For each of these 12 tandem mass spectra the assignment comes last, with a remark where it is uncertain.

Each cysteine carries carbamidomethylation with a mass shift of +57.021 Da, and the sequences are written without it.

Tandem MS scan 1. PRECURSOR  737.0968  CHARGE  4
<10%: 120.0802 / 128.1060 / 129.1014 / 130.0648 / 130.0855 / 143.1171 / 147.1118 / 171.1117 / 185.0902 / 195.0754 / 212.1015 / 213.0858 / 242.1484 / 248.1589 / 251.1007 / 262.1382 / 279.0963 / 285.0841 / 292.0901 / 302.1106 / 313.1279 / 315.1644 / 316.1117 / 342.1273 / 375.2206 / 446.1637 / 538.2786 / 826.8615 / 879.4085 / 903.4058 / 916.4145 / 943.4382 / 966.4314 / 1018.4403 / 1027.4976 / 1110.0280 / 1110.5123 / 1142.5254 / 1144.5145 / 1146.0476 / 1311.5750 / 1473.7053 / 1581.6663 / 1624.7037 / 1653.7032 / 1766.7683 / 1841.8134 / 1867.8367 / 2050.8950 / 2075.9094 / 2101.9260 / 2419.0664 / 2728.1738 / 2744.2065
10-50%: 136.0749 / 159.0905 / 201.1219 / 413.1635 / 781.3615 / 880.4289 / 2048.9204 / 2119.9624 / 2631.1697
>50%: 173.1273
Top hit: no confident match

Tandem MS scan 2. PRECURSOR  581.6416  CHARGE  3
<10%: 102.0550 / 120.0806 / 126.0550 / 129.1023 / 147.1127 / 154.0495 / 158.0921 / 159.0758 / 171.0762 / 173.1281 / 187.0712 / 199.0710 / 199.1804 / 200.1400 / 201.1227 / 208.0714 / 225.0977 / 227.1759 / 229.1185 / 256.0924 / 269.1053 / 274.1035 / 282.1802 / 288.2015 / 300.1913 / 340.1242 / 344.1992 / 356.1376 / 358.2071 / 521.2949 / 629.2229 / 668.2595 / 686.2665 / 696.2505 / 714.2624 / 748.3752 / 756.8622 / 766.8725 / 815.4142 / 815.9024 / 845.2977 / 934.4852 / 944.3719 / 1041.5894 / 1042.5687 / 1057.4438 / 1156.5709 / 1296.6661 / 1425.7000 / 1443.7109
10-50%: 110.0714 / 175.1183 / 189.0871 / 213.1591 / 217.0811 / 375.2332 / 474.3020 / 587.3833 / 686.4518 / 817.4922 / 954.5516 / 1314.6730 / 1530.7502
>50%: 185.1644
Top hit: unassigned

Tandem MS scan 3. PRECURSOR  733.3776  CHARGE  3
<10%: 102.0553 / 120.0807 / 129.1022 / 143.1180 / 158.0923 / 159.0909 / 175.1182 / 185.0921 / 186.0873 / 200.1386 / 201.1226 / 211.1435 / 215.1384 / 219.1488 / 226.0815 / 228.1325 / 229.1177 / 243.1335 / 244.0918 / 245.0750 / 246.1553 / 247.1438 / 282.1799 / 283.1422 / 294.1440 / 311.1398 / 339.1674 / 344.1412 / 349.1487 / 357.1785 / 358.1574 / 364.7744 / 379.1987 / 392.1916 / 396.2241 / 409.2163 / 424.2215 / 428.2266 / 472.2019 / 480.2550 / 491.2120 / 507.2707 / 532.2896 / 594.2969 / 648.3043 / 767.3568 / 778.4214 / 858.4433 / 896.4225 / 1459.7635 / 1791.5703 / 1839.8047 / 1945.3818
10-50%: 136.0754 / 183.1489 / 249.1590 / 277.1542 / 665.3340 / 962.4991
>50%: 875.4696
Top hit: IYFVQ[Deamidated]DIENLSPLANAYAR (0.85); else IYFVQDIEN[Deamidated]LSPLANAYAR (0.05)
PTMs: deamidation on Q5
Formula: C101H152N24O31
Peak assignments, taking the likeliest candidate: 875.4696 (y8), 136.0754 (imm Y), 249.1590 (a2), 665.3340 (y6), 277.1542 (b2), 962.4991 (y9), 183.1489 (PL-28 internal), 594.2969 (y5), 120.0807 (imm F), 778.4214 (y7), 424.2215 (b3), 175.1182 (y1), 211.1435 (PL internal), 219.1488 (FV-28 internal), 767.3568 (b6), 201.1226 (LS internal), 282.1799 (PLA internal), 244.0918 (EN internal), 229.1177 (VQ[Deamidated] internal), 283.1422 (YF-28 internal), 226.0815 (EN-18 internal), 247.1438 (FV internal), 358.1574 (Q[Deamidated]DI internal), 491.2120 (FVQ[Deamidated]D internal), 344.1412 (VQ[Deamidated]D internal), 102.0553 (imm E), 228.1325 (NL internal), 392.1916 (y3-17), 311.1398 (YF internal), 185.0921 (SP internal), 245.0750 (Q[Deamidated]D internal), 648.3043 (y6-17), 396.2241 (a3), 158.0923 (y1-17), 357.1785 (IEN internal), 215.1384 (IE-28 internal), 409.2163 (y3), 243.1335 (IE internal), 858.4433 (y8-17), 480.2550 (y4), 200.1386 (NL-28 internal), 472.2019 (DIEN internal), 246.1553 (y2), 349.1487 (NAY internal), 339.1674 (IEN-18 internal), 186.0873 (AN internal)

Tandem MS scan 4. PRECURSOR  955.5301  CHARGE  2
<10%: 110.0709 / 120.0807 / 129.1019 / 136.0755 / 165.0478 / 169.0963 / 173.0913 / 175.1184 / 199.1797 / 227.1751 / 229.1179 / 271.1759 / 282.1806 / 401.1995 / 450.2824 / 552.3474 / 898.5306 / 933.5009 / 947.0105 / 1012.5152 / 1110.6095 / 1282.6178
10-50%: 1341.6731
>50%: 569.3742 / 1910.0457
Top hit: unknown

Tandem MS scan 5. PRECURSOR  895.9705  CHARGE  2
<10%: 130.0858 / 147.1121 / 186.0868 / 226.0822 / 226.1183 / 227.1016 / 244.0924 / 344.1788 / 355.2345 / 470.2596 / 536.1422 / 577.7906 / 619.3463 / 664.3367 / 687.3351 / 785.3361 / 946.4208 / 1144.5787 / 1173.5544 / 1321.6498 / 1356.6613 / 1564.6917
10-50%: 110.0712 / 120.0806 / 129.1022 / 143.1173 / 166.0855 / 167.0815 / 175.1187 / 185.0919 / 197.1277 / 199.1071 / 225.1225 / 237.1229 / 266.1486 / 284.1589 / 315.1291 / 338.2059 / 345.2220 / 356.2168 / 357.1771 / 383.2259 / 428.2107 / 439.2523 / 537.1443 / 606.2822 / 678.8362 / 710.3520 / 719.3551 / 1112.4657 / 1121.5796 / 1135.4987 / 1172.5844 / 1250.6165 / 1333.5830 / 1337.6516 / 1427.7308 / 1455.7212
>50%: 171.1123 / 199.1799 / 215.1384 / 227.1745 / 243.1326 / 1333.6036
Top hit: IIENAEGSRTTPSVVAF (0.99)
PTMs: none
Formula: C78H127N21O27
Peak assignments: 199.1799 (a2), 227.1745 (b2), 166.0855 (y1), 1172.5844 (b11), 237.1229 (y2), 120.0806 (imm F), 356.2168 (b3), 266.1486 (PSV-18 internal), 284.1589 (PSV internal), 338.2059 (b3-18), 1121.5796 (y11), 719.3551 (b14-18^2+), 1455.7212 (b14), 1250.6165 (y12), 383.2259 (PSVV internal), 357.1771 (IEN internal), 428.2107 (IENA internal), 315.1291 (ENA internal), 678.8362 (b13^2+), 470.2596 (b4), 1321.6498 (y13), 619.3463 (y6), 577.7906 (b11-18^2+), 1356.6613 (b13)

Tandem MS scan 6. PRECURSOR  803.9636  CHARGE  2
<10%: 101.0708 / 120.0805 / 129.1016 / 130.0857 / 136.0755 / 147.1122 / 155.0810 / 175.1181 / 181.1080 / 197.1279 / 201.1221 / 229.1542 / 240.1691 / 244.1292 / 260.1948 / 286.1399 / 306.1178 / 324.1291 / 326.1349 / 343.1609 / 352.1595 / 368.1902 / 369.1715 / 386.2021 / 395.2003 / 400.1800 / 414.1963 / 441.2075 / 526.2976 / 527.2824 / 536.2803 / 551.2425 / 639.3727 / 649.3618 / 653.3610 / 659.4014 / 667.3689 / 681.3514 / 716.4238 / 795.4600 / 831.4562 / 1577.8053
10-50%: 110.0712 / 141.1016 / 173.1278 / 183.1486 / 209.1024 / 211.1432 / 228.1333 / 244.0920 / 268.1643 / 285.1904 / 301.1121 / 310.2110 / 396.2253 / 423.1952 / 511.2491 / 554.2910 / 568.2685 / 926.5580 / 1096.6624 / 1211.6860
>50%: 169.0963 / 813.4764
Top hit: [Delta:H(2)C(2)]-AAVQDGILPGGGTALLK (0.90)
PTMs: an acetaldehyde adduct on the N-terminus
Peak assignments: 169.0963 (b2), 813.4764 (y9), 568.2685 (b6), 141.1016 (a2), 926.5580 (y10), 268.1643 (b3), 211.1432 (LP internal), 301.1121 (QDG internal), 511.2491 (b5), 228.1333 (VQ internal), 396.2253 (b4), 1096.6624 (y12), 183.1486 (LP-28 internal), 1211.6860 (y13), 244.0920 (QD internal), 129.1016 (y1-18), 147.1122 (y1), 343.1609 (VQD internal), 681.3514 (b7), 101.0708 (imm Q), 441.2075 (PGGGTA internal), 130.0857 (y1-17), 795.4600 (y9-18), 653.3610 (a7), 716.4238 (y8), 551.2425 (b6-17), 260.1948 (y2), 414.1963 (AVQD internal), 286.1399 (DGI internal), 240.1691 (a3), 659.4014 (y7), 400.1800 (VQDG internal), 155.0810 (PG internal)

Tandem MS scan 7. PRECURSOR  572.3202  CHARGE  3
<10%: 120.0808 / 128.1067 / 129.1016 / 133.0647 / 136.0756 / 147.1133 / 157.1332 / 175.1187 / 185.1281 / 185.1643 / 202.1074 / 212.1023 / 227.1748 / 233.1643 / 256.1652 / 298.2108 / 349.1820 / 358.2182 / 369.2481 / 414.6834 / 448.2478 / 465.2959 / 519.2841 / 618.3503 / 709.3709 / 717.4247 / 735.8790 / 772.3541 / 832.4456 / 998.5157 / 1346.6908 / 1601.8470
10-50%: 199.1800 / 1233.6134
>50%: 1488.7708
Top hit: IIAAIPNPADVVAVSSR plus a sodium ion in place of a proton (+21.982 Da), site not determined (0.90)
Peak assignments: 1488.7708 (y15), 199.1800 (a2), 1233.6134 (y12), 1601.8470 (y16), 227.1748 (b2), 709.3709 (y14^2+), 519.2841 (y5), 1346.6908 (y13), 717.4247 (y7), 998.5157 (b10), 175.1187 (y1), 212.1023 (PN internal), 256.1652 (IAA internal), 298.2108 (b3), 618.3503 (y6), 448.2478 (y4), 369.2481 (b4), 185.1281 (IA internal), 157.1332 (IA-28 internal), 735.8790 (y15-18^2+), 349.1820 (y3)

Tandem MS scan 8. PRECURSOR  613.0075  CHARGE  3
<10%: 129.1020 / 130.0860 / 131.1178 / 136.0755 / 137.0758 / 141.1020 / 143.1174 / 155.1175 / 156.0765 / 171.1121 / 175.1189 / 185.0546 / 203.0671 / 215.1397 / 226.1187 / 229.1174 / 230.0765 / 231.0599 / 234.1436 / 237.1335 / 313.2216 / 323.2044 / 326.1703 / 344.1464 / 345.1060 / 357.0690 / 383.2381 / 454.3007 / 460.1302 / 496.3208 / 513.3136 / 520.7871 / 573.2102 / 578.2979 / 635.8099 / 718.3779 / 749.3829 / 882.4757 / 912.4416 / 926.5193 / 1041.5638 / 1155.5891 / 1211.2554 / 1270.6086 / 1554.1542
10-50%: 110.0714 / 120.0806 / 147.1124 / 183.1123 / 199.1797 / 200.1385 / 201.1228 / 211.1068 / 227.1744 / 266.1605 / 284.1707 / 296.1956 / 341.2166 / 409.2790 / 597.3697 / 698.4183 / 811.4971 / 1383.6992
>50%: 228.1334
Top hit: none found

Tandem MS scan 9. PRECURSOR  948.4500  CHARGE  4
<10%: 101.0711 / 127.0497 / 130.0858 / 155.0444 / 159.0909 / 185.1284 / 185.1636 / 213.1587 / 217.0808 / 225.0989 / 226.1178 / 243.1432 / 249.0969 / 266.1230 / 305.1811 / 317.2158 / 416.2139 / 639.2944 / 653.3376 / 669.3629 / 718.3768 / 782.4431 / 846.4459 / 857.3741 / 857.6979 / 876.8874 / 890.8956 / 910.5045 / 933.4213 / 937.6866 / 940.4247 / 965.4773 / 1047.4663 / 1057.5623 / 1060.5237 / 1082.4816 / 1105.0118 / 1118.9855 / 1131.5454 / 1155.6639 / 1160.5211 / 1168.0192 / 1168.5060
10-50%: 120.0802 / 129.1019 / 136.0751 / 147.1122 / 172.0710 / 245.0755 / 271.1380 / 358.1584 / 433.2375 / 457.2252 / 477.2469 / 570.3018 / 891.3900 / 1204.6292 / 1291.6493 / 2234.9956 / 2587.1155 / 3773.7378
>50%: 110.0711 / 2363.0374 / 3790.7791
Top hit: GNVFTNYQTGTILFGEPATNAQHSFFQLVHQGTK and a calcium ion in place of two protons (+37.947 Da), position not fixed by the fragments (0.40)
Peak assignments: 3790.7791 (prec), 110.0711 (imm H), 2363.0374 (b22), 172.0710 (b2), 129.1019 (y1-18), 570.3018 (y5), 120.0802 (imm F), 271.1380 (b3), 147.1122 (y1), 2234.9956 (b21), 2587.1155 (b24), 1204.6292 (y10), 136.0751 (imm Y), 1291.6493 (y11), 433.2375 (y4), 1057.5623 (y9), 130.0858 (y1-17), 416.2139 (y4-17), 101.0711 (imm Q), 782.4431 (y7), 669.3629 (y6), 1082.4816 (b10), 305.1811 (y3), 185.1636 (LV-28 internal), 155.0444 (b2-17), 225.0989 (HS internal), 213.1587 (LV internal), 243.1432 (a3), 910.5045 (y8), 266.1230 (QH internal)

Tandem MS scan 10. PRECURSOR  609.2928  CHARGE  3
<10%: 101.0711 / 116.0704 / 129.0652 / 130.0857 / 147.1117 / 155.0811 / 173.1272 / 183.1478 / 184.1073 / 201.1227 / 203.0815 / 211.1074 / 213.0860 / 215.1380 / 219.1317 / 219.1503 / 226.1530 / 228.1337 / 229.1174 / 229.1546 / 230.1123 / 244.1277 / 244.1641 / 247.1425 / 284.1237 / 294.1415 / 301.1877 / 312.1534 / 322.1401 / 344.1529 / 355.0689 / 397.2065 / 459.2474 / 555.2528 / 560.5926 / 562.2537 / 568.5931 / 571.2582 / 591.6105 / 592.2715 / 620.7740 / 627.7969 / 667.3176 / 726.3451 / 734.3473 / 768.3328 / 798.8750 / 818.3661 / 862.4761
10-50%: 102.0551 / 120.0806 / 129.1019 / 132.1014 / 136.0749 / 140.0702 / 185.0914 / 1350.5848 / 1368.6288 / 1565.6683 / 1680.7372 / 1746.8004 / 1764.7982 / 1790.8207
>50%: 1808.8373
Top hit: QTEVNLPFITADASGPK with a calcium ion in place of two protons (+37.947 Da); the site is not settled (0.90)
Peak assignments: 1350.5848 (b12-17), 120.0806 (imm F), 102.0551 (imm E), 1565.6683 (b15-17), 129.1019 (y1-18), 1680.7372 (y16-17), 1368.6288 (y13), 147.1117 (y1), 101.0711 (a1), 230.1123 (b2), 213.0860 (b2-17), 130.0857 (y1-17), 244.1641 (y2), 562.2537 (y11-18^2+), 226.1530 (y2-18), 459.2474 (y5), 301.1877 (y3), 571.2582 (y11^2+), 627.7969 (y12^2+), 798.8750 (y15^2+), 734.3473 (y14^2+)

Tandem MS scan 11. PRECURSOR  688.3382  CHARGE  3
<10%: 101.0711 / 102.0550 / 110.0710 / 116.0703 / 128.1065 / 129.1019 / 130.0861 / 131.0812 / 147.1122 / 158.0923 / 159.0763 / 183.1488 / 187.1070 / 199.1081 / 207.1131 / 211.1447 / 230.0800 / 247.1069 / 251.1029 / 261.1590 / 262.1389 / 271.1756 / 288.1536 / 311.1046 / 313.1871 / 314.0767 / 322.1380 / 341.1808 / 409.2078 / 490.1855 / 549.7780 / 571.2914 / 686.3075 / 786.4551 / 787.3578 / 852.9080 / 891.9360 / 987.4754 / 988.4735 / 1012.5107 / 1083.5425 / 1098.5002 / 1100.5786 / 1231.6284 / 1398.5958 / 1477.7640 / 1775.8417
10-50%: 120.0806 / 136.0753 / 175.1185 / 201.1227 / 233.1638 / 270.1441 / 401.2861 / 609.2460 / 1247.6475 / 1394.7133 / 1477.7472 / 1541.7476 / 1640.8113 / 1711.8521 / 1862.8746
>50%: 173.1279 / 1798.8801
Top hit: no peptide assigned

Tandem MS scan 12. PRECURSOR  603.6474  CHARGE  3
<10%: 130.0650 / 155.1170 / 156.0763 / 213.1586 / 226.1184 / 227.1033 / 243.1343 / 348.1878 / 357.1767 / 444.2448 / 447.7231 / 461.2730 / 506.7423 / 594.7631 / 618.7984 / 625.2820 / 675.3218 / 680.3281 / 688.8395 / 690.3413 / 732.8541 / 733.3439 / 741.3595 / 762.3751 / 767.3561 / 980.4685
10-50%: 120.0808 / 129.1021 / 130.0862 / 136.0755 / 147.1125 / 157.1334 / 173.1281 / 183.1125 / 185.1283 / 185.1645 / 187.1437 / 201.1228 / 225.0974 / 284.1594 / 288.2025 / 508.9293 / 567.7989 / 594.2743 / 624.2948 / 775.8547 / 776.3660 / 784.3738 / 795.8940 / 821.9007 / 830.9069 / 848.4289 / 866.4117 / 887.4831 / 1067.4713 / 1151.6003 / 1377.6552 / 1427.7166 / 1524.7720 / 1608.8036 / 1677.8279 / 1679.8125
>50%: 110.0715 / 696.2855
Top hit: ISTIQDILPSLELSNK + a calcium ion in place of two protons (+37.947 Da) (site open) (0.40)
Peak assignments: 696.2855 (b6), 173.1281 (a2), 848.4289 (y15^2+), 1677.8279 (y15-18), 129.1021 (y1-18), 1608.8036 (y14), 284.1594 (b3-18), 201.1228 (b2), 147.1125 (y1), 1377.6552 (y12-17), 130.0862 (y1-17), 887.4831 (y8), 183.1125 (b2-18), 461.2730 (y4), 444.2448 (y8^2+), 348.1878 (y3), 688.8395 (y12-18^2+)

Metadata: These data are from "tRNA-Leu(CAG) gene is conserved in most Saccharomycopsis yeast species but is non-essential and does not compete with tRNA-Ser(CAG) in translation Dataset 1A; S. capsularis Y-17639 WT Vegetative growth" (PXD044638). Source organism: Saccharomycopsis capsularis. The proteins had been digested by trypsin. The mass spectrometer used for acquisition was Q Exactive. Multiply charged fragments may be listed at their singly charged m/z, since the data were charge-deconvoluted.